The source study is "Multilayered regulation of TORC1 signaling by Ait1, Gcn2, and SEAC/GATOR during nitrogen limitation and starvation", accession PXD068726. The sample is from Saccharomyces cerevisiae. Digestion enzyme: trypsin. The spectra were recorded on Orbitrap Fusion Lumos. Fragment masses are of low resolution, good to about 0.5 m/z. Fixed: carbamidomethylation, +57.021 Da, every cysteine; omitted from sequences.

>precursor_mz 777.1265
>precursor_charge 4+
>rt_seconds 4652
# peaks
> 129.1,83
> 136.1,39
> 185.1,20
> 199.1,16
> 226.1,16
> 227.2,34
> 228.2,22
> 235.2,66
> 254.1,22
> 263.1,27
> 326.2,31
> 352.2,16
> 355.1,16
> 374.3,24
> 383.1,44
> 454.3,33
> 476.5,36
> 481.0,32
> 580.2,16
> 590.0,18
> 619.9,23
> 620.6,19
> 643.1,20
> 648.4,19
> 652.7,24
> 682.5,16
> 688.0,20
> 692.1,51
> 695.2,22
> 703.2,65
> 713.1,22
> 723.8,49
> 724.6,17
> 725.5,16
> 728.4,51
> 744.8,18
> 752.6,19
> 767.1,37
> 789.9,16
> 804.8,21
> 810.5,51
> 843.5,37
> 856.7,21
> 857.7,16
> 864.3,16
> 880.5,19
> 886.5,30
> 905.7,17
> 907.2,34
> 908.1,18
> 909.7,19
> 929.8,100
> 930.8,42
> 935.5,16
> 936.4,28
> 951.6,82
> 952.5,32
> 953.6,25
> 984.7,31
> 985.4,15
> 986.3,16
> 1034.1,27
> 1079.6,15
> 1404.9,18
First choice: S[+79.9663]DS[+79.9663]EVNQEAKPEVKPEVKPETHINLK
How sure: 0.99
Could also be: none found
Calculated mass: 3104.4468 Da
Error: +9.7 ppm
Taxon: Saccharomyces cerevisiae
Ion assignments: 129.1: y(1)-H2O, 185.1: b(2)-H3PO4, 352.2: b(3)-H3PO4, 374.3: y(3), 476.5: y(8)^2, 481.0: b(4)-H3PO4, 580.2: b(5)-H3PO4, 590.0: y(10)^2, 703.2: y(12)^2, 752.6: precursor-H3PO4^4, 767.1: y(13)^2, 810.5: y(21)^3, 843.5: y(22)^3, 886.5: y(23)^3, 929.8: y(16)^2, 951.6: y(8), 952.5: y(8) iso1, 1079.6: y(9), 1404.9: y(12)